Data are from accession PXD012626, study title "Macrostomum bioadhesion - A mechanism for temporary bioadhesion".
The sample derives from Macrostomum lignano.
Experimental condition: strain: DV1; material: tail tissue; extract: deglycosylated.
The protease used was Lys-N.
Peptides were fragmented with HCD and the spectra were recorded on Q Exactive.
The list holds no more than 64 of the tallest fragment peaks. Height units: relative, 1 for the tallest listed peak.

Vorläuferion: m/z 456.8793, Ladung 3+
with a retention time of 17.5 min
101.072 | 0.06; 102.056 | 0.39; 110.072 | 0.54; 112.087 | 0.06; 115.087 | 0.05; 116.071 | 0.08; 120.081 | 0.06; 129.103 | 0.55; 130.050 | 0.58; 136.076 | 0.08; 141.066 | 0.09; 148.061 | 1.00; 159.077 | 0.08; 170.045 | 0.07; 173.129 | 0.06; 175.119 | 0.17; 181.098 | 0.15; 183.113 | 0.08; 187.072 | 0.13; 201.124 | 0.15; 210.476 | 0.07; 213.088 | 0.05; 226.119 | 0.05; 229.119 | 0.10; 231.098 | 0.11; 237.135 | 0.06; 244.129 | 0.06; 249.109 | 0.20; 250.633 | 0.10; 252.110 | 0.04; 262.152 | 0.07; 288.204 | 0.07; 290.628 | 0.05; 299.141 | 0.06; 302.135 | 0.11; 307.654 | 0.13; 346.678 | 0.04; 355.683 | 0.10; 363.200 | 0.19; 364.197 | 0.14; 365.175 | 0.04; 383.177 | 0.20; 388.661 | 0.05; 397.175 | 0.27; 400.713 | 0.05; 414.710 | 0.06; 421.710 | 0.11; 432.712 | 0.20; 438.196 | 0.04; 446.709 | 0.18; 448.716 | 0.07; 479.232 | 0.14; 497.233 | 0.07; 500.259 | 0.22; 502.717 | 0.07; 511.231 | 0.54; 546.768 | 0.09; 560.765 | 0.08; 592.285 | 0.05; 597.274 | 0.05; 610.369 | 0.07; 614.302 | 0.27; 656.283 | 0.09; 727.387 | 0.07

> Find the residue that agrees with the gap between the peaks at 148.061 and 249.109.
With a residue mass of 101.048, threonine (T) matches the gap of 101.048.

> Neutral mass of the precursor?
By the relation M = (m/z − 1.00728) × 3, M is 1367.616 Da.

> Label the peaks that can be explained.
101.072 = imm(Q); 102.056 = imm(E); 110.072 = imm(H); 130.050 = y1-H2O; 148.061 = y1; 173.129 = internal VT-CO; 183.113 = internal VT-H2O; 201.124 = internal VT; 226.119 = b2-H2O; 229.119 = internal VE; 231.098 = y2-H2O; 237.135 = internal HV; 244.129 = b2; 249.109 = y2; 388.661 = b6-NH3++; 397.175 = b6++; 438.196 = b7-NH3++; 446.709 = b7++; 502.717 = b8-NH3++; 511.231 = b8++; 560.765 = b9++; 592.285 = b5-CH4SO; 656.283 = b5

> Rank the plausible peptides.
1. KDQM[+15.9949]HHVEVTE, 99%

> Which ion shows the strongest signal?
m/z 148.061 is assigned as y1, that is, the last residue (E), charge 1+.

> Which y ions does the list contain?
y1 and y2.

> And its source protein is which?
Thymosin beta (BOX15_Mlig018236g1, A0A267EH22), residues 16 to 26.

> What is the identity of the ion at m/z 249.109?
m/z 249.109 is labelled y2, which refers to the last 2 residues (TE), charge 1+.